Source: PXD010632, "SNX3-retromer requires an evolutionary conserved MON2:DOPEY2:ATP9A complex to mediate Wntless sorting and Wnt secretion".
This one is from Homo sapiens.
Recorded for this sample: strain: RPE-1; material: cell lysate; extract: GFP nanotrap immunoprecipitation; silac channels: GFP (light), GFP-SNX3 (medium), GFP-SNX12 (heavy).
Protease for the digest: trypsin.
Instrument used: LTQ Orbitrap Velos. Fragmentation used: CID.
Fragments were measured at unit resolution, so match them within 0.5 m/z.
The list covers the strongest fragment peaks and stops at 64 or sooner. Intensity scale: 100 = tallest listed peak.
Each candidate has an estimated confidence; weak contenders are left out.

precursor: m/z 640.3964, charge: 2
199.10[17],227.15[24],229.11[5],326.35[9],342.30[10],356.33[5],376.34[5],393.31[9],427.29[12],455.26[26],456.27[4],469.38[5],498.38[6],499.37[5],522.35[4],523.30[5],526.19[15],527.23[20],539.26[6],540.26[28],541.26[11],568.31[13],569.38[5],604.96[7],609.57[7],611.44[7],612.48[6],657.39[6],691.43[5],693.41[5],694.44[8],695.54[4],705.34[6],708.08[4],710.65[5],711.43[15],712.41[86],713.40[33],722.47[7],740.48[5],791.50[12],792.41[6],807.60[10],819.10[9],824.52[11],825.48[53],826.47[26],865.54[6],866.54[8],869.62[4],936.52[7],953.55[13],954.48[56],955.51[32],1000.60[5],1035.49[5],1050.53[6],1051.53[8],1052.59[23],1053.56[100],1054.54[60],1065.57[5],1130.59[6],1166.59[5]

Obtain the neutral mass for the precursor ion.
1278.778 Da = 2 × (m/z − 1.00728).

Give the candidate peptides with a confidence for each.
ILVELATFLEK[+4.0251] 99%

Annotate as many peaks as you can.
199.10: a(2)
227.15: b(2)
326.35: b(3)
393.31: y(3)
427.29: a(4)
455.26: b(4)
456.27: b(4) 13C
522.35: y(4)-H2O
523.30: y(4)-NH3
527.23: y(9)(2+)
540.26: y(4)
541.26: y(4) 13C
568.31: b(5)
569.38: b(5) 13C
611.44: a(6)
694.44: y(6)-H2O
695.54: y(6)-H2O 13C
712.41: y(6)
713.40: y(6) 13C
722.47: b(7)-H2O
740.48: b(7)
825.48: y(7)
826.47: y(7) 13C
869.62: b(8)-H2O
936.52: y(8)-H2O
954.48: y(8)
955.51: y(8) 13C
1000.60: b(9)
1035.49: y(9)-H2O
1053.56: y(9)
1054.54: y(9) 13C
1166.59: y(10)